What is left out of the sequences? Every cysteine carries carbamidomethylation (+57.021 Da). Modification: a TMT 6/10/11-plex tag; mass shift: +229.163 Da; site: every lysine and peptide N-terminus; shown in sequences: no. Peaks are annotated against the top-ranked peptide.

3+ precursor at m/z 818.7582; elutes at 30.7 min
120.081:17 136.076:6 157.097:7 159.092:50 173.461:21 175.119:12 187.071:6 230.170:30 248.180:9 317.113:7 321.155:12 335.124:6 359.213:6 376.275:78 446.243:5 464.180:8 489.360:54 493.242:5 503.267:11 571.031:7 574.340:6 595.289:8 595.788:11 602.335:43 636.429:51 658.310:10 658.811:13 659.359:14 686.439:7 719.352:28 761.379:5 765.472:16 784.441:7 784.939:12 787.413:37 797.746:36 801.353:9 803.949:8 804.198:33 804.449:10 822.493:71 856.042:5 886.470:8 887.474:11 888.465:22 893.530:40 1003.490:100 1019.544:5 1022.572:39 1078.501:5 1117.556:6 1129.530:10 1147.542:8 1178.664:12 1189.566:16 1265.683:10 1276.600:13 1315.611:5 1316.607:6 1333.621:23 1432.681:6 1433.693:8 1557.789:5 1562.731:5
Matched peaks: y1 +K 376.275, y2 +L 489.360, y3 +F 636.429, y4 +E 765.472, y5 +G 822.493, y6 +A 893.530, y7 +E 1022.572, y9 +GV 1178.664, y10 +S 1265.683, b1 +E 359.213, b2 +S 446.243, b3 +G 503.267, b4 +V 602.335, b5 +G 659.359, b6 +Q 787.413, b7 +T 888.465, b8 +D 1003.490, b9 +W 1189.566, b10 +S 1276.600, b11 +G 1333.621, b12 +V 1432.681, b11-H2O 1315.611, b11-NH3 1316.607, a4 574.340, internal-GV 157.097, internal-GE 187.071, immonium F 120.081, immonium W 159.092, cleaved tag 230.170, b12 13C 1433.693
Rank 1: ESGVGQTDWSGVEAGEFLK, confident
PTMs: only the fixed ones
Elemental formula: C103[13C]8H170N24[15N]2O36
Calculated mass: 2453.2480 Da
Matched intensity: 69%
Backbone bonds with an ion: 18 of 18
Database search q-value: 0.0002
Protein match: 182 kDa tankyrase-1-binding protein (TNKS1BP1, Q9C0C2)
Protein's organism: Homo sapiens
Measured neutral mass: 2453.253 Da
Order taken from the database: none

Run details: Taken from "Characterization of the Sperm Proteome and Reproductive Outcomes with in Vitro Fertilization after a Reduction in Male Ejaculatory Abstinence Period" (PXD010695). Sample source (organism): Homo sapiens. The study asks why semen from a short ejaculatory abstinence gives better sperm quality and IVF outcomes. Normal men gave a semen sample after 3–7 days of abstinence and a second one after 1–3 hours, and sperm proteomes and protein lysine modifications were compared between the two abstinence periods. Proteolysis: trypsin. Instrument: Orbitrap Fusion, HCD.